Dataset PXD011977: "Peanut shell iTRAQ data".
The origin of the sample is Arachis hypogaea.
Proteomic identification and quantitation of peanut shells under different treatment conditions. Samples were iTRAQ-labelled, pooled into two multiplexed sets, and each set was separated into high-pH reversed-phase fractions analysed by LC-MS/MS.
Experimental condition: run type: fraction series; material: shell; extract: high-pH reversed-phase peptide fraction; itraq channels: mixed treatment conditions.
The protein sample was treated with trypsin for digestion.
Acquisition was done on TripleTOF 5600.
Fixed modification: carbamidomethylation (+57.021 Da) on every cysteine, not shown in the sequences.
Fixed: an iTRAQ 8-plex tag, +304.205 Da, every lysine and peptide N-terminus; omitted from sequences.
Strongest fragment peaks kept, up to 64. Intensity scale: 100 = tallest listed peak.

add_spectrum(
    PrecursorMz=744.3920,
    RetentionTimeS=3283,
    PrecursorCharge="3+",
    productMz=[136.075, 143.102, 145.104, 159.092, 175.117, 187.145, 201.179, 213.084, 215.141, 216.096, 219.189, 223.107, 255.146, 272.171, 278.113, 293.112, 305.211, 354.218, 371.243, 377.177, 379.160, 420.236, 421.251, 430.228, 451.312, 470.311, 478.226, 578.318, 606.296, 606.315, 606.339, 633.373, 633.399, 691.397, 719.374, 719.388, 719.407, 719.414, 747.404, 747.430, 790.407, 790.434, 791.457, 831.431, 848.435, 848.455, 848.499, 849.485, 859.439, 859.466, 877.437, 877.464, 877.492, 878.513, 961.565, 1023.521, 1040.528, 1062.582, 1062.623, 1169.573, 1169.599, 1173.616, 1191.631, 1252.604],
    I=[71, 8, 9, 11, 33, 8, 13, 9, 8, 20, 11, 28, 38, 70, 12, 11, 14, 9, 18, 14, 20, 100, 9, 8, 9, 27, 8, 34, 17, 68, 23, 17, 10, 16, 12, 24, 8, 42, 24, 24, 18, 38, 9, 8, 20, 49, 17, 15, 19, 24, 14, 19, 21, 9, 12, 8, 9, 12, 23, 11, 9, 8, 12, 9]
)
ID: DWLASYETLTNYVVPR 99%
Cleavages seen: 15 of 15 | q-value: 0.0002 | Precursor neutral mass: 2230.154 Da | Residues whose order the peaks leave open: none
Assigned peaks:
* 175.117 = y(1)
* 272.171 = y(2)
* 371.243 = y(3)
* 470.311 = y(4)
* 633.373 = y(5)
* 747.404 = y(6)
* 848.455 = y(7)
* 961.565 = y(8)
* 1062.582 = y(9)
* 1191.631 = y(10)
* 420.236 = b(1)
* 606.315 = b(2)
* 719.407 = b(3)
* 790.434 = b(4)
* 877.464 = b(5)
* 1040.528 = b(6)
* 1169.573 = b(7)
* 255.146 = y(2)-NH3
* 354.218 = y(3)-NH3
* 831.431 = y(7)-NH3
* 1173.616 = y(10)-H2O
* 859.466 = b(5)-H2O
* 1252.604 = b(8)-H2O
* 578.318 = a(2)
* 691.397 = a(3)
* 216.096 = int. TN
* 278.113 = int. NY
* 293.112 = int. YE
* 377.177 = int. NYV
* 379.160 = int. TNY
* 430.228 = int. TLTN
* 478.226 = int. TNYV
* 136.075 = Imm-Y
* 159.092 = Imm-W
* 305.211 = cleaved tag